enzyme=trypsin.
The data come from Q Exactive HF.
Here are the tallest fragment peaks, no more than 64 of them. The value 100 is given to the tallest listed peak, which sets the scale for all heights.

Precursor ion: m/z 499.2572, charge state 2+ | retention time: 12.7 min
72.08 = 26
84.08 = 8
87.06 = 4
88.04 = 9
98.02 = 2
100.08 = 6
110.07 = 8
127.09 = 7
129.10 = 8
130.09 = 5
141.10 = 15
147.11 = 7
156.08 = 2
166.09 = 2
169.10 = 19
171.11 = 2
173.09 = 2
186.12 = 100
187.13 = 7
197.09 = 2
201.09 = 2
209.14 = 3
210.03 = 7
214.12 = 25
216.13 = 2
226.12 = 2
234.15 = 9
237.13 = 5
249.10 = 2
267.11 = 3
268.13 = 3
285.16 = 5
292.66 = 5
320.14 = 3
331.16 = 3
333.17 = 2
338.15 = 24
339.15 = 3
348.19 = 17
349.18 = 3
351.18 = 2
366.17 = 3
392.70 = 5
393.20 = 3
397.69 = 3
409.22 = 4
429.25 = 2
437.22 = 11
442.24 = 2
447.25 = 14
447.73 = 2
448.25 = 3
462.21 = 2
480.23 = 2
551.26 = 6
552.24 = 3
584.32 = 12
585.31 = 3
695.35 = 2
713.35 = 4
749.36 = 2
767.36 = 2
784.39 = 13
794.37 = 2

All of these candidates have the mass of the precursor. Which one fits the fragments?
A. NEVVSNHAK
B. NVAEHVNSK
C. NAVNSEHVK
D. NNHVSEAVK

The peptide is NVAEHVNSK (B).

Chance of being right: 0.99
Annotated peaks: y1 = 147.11, y2 = 234.15, y3 = 348.19, y4 = 447.25, y5 = 584.32, y5^2 = 292.66, y6 = 713.35, y7 = 784.39, y7^2 = 392.70, y8^2 = 442.24, b2 = 214.12, b3 = 285.16, b5 = 551.26, y1-18 = 129.10, y1-17 = 130.09, y2-18 = 216.13, y3-17 = 331.16, y4-18 = 429.25, y6-18 = 695.35, y7-17 = 767.36, b2-17 = 197.09, b3-17 = 268.13, a1 = 87.06, a2 = 186.12, VA internal = 171.11, AE-28 internal = 173.09, AE internal = 201.09, HV-28 internal = 209.14, HV internal = 237.13, EH-18 internal = 249.10, EH internal = 267.11, VAEH internal = 437.22, V immonium = 72.08, K-17 immonium = 84.08, H immonium = 110.07